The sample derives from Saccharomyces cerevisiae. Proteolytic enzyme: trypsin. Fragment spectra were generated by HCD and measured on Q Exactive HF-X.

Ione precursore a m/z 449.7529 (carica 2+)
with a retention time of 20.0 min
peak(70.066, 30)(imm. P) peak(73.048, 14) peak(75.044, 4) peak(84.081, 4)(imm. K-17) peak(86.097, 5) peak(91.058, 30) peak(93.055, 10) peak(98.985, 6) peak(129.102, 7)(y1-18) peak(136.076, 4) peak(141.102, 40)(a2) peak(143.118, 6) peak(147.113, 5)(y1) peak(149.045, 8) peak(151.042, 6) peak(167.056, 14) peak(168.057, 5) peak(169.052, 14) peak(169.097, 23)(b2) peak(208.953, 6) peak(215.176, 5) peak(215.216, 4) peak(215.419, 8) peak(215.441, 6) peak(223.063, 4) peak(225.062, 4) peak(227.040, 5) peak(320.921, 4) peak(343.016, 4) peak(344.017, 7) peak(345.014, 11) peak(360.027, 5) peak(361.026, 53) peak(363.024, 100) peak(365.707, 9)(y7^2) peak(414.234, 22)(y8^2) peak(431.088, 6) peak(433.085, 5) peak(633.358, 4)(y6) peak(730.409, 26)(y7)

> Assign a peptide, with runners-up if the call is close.
APPAVQTSK
Assignment confidence: 0.95

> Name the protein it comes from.
Actin-like protein ARP8 (ARP8, Q12386), residues 124 to 132.